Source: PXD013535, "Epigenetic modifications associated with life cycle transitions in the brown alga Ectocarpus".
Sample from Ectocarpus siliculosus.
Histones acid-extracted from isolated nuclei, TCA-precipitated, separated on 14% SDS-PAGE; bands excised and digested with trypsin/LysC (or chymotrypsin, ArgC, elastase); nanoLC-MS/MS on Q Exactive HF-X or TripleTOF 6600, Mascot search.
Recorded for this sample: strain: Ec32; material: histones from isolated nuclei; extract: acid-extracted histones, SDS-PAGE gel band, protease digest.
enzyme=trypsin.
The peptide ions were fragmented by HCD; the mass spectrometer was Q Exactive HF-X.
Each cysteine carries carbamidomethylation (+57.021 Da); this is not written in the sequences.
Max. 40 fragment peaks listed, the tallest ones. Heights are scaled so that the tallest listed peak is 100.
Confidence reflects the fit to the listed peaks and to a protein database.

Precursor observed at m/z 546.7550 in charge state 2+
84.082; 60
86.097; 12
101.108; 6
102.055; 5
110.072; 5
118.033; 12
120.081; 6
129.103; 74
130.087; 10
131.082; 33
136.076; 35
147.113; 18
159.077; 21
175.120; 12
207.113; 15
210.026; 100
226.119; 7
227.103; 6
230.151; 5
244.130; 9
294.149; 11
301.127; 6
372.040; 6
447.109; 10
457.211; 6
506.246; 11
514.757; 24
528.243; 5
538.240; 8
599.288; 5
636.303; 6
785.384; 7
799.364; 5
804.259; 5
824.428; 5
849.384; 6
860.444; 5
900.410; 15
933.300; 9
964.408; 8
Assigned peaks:
- y1 +K, 147.113
- y2 +M[+15.9949], 294.149
- y3 +Y, 457.211
- y5 +AA, 599.288
- y7 +SY, 849.384
- y8 +D, 964.408
- b2 +KD, 244.130
- b6, 636.303
- b7 +Y, 799.364
- y1-H2O, 129.103
- y1-NH3, 130.087
- y2-CH4SO, 230.151
- y7-CH4SO, 785.384
- y8-CH4SO, 900.410
- b2-H2O, 226.119
- b2-NH3, 227.103
- a1, 101.108
- precursor-CH4SO++, 514.757
- precursor-NH3++, 538.240
- immonium K-NH3, 84.082
- immonium Y, 136.076
Rank 1: KDSYAAYM[+15.9949]K
Estimated confidence: 99%
Runners-up: none
Modifications: oxidation on M8; Elemental formula: C48H73N11O16S; Calculated monoisotopic mass: 1091.4957 Da; Precursor error: -0.3 ppm; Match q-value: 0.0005; Measured neutral mass: 1091.495 Da; Termini: one end was not made by the enzyme